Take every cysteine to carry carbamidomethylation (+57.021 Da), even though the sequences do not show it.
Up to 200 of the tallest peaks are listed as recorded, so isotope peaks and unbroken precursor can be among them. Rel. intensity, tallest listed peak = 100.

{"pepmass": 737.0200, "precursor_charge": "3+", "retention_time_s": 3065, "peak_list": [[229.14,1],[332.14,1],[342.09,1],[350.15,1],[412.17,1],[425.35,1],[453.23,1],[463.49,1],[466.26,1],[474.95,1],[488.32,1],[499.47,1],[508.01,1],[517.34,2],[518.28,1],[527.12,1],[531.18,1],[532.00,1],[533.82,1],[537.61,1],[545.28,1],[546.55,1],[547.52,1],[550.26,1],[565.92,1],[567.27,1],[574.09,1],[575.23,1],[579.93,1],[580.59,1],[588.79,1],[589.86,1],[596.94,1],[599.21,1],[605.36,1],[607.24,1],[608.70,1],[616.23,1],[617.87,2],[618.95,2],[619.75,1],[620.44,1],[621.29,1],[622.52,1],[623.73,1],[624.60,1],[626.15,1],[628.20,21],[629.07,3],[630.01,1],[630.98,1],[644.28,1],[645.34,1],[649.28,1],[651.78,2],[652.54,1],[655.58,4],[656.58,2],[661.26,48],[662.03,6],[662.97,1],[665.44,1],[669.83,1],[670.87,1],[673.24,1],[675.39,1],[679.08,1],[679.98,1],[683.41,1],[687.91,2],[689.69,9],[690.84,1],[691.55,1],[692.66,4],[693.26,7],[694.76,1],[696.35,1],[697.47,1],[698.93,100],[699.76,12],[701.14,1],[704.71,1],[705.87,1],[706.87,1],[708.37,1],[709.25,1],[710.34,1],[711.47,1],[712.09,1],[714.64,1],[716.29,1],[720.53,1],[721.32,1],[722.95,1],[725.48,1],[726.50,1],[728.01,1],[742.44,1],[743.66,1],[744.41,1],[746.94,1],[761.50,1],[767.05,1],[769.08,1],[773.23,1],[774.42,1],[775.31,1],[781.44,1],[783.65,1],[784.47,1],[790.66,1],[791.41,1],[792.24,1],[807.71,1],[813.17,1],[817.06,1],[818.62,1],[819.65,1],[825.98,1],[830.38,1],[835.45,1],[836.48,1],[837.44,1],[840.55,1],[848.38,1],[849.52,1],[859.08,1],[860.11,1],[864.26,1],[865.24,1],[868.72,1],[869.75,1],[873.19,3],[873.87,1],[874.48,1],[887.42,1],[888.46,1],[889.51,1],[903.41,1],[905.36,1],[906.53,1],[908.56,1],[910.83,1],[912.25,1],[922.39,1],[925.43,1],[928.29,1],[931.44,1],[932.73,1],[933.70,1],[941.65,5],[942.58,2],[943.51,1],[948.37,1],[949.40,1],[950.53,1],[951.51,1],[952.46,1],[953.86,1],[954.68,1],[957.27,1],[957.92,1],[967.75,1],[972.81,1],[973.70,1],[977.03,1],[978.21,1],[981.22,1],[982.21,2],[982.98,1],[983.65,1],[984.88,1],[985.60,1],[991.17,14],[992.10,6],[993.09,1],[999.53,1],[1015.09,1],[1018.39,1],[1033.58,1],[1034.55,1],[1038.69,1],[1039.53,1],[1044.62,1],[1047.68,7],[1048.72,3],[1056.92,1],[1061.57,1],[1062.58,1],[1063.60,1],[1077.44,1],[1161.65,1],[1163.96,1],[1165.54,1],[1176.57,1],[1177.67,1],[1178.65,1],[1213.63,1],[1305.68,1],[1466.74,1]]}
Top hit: EDNREFGGKPEDEQLHVLP
Est. probability: 0.90
Modifications: none | Calculated mass: 2208.0447 Da | Precursor error: -3.0 ppm | Matched intensity: 61% | Bond coverage: 6 of 18 | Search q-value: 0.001 | Organism: Homo sapiens | Neutral mass: 2208.038 Da | Residues whose order the peaks leave open: E1-N3, R4-D12, E13-L15
Peak annotations: y16 3+ = 617.87 | b12 2+ = 687.91 | b15 2+ = 873.19 | b16 2+ = 941.65 | b16 3+ = 628.20 | b17 2+ = 991.17 | b17 3+ = 661.26 | b18 2+ = 1047.68 | b18 3+ = 698.93

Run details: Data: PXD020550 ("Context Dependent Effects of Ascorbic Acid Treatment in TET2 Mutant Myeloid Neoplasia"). Sample from Homo sapiens. The study examines how ascorbic acid restores TET2 dioxygenase activity in TET2-mutant myeloid neoplasia and how lysine acetylation of TET2 modulates this effect. These runs are LC-MS/MS analyses of TET2 protein, ectopically expressed in HEK293T cells and immunoprecipitated, to map lysine acetylation sites. Digestion enzyme: trypsin. Recorded with CID fragmentation (instrument: LTQ Orbitrap Elite). Fragment masses are of low resolution, good to about 0.5 m/z.